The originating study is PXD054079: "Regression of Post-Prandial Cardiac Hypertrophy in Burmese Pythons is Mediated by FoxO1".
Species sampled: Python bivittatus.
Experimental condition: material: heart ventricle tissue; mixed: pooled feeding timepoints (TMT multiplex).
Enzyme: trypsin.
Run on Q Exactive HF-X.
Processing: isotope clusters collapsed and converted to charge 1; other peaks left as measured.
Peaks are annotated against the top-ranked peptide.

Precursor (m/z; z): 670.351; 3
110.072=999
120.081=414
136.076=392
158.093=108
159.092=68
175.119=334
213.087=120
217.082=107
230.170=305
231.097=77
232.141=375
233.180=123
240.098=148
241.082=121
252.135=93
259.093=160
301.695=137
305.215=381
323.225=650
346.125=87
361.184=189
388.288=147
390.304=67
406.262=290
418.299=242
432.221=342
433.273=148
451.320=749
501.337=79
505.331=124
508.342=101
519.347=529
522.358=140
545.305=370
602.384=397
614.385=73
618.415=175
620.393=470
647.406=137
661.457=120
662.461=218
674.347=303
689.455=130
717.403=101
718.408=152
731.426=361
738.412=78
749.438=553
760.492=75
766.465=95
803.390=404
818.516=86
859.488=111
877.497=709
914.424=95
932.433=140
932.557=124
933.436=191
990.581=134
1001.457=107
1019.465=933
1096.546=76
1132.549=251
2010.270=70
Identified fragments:
mz,ion
158.093,y1-NH3
175.119,y1
213.087,internal TE-H2O
217.082,internal SE
231.097,internal TE
232.141,y2
241.082,internal EE-H2O
259.093,internal EE
305.215,cleaved tag
346.125,internal SEE
361.184,y3
406.262,b1
432.221,y4
501.337,b2-H2O
519.347,b2
545.305,y5
602.384,b3-H2O
620.393,b3
674.347,y6
731.426,b4-H2O
749.438,b4
803.390,y7
859.488,b5-H2O
877.497,b5
914.424,y8-H2O
932.433,y8
990.581,b6
1001.457,y9-H2O
1019.465,y9
1132.549,y10
Ranked matches:
1. (tmtpro)-TLTEQLSEEELAEGR [secure, 99%]
Formula: C78[13C]7H142N20[15N]2O33
Monoisotopic mass: 2008.0285 Da
Cleavages seen: 14 of 14
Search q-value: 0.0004
Measured neutral mass: 2008.031 Da